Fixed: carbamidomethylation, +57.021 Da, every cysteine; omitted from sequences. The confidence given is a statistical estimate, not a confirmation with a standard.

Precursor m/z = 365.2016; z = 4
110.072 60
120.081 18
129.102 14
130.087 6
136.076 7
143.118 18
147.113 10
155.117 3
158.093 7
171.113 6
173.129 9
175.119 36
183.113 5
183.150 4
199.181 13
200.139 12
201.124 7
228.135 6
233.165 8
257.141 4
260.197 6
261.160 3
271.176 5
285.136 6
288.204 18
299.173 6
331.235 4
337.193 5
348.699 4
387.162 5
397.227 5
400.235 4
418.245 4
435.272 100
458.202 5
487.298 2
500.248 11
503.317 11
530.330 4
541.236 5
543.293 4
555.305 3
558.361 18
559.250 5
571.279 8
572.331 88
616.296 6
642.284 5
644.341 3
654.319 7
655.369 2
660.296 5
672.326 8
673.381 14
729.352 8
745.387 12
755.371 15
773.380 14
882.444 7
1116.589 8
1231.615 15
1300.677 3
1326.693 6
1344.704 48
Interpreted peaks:
ion	m/z
y1 +R	175.12
y2 +L	288.20
y3 +F	435.27
y4 +H	572.33
y5 +T	673.38
y5^2+	337.19
y9	1116.59
y10 +D	1231.62
y11 +I	1344.70
y1-17	158.09
y2-17	271.18
y3-17	418.25
y4-17	555.31
y5-18	655.37
y11-18	1326.69
a2	199.18
FL-28 internal	233.17
HF-28 internal	257.14
FL internal	261.16
HF internal	285.14
DRD internal	387.16
DRDA internal	458.20
IDRD internal	500.25
H immonium	110.07
F immonium	120.08
Leading candidate: IIDRDATTHFLR (confidence 99%)
Modified residues: none | Formula: C64H104N20O19 | Calculated mass: 1456.7787 Da | Error: -0.9 ppm | Intensity explained: 63% | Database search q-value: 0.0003 | Measured neutral mass: 1456.777 Da

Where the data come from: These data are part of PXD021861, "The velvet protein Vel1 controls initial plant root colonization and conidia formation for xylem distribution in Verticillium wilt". The sample is from Verticillium dahliae JR2. The sample: strain: JR2; material: mycelium; medium: potato dextrose medium; time: 72 h growth; extract: GFP-Trap affinity pull-down. The protease here was trypsin. What were the spectra measured on? Q Exactive HF. Fragment m/z values are singly charged equivalents where a charge could be assigned, and as recorded otherwise.